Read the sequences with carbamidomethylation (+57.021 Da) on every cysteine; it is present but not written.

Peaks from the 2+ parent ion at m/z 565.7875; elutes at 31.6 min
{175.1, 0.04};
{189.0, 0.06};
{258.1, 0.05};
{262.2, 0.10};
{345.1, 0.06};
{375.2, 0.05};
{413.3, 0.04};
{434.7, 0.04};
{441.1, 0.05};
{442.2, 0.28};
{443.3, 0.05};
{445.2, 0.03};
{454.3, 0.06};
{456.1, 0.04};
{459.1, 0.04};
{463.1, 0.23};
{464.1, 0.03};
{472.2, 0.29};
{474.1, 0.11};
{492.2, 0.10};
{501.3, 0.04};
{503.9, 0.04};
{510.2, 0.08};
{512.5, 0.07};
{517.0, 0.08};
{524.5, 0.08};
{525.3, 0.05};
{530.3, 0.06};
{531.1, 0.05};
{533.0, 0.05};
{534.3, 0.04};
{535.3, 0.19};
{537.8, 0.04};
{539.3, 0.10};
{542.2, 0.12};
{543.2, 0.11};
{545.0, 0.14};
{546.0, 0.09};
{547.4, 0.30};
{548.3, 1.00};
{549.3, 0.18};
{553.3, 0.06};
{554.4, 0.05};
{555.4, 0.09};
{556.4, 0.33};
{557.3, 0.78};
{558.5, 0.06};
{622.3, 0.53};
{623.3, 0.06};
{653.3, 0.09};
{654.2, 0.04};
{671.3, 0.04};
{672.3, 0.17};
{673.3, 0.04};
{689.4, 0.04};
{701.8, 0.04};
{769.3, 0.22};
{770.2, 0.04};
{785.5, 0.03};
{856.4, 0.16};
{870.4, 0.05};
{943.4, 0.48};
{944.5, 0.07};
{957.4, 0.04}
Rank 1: EDTLTEPVAR
Chance of being right: 0.99
Next best: none
PTMs: none
Molecular formula: C47H79N13O19
Theoretical neutral mass: 1129.5615 Da
Cleavages seen: 5 of 9
Identified fragments: 175.1 is y1, 345.1 is y3, 442.2 is y4, 672.3 is y6, 785.5 is y7, 459.1 is b4, 689.4 is b6, 553.3 is y5-H2O, 441.1 is b4-H2O, 542.2 is b5-H2O, 671.3 is b6-H2O, 557.3 is precursor-H2O²⁺, 443.3 is y4 M+1, 673.3 is y6 M+1

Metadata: Peptides were generated by digestion with trypsin. MS/MS fragmentation: CID. The fragment scans are low resolution (about ±0.5 m/z).